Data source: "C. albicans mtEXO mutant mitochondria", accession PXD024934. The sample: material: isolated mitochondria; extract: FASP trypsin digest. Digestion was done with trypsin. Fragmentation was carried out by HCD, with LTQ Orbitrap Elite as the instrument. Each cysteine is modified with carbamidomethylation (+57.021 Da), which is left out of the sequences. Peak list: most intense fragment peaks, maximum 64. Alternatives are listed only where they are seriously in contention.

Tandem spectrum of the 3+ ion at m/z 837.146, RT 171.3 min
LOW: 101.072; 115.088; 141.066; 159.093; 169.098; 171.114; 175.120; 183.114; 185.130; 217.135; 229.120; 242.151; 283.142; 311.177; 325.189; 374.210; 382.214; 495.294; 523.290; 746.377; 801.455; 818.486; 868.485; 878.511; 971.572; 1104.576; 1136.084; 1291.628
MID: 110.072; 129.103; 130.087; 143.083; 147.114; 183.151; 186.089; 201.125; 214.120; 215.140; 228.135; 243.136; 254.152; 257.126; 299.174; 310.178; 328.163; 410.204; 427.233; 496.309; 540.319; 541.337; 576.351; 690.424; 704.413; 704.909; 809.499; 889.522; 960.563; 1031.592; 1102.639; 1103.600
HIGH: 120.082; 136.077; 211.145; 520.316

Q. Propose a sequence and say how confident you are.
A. LGANAILGVSLAAANAAAAAQGIPLYK - almost certain, 99%

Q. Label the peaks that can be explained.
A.
y1	147.11
y2	310.18
y4	520.32
y6	690.42
y7	818.49
y8	889.52
y9	960.56
y10	1031.59
y11	1102.64
b2	171.11
b3	242.15
b5	427.23
b6	540.32
b9	809.50
y1-H2O	129.10
y1-NH3	130.09
y7-NH3	801.46
b5-NH3	410.20
b6-NH3	523.29
b10-H2O	878.51
internal AA-CO	115.09
internal AA	143.08
internal SL-H2O	183.11
internal IP-CO	183.15
internal AI	185.13
internal AN	186.09
internal SL	201.13
internal IP	211.15
internal AAA	214.12
internal ANA	257.13
internal NAI	299.17
internal AAAN	328.16
internal PLY	374.21
imm(Q)	101.07
imm(Y)	136.08

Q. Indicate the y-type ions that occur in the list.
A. y1, y2, y4, y6, y7, y8, y9, y10 and y11.

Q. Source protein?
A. Enolase 1 (ENO1, P30575), residues 107 to 133.

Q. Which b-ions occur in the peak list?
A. b2, b3, b5, b6 and b9.

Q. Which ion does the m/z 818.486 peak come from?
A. The ion y7 accounts for m/z 818.486: the last 7 residues (QGIPLYK), charge 1+.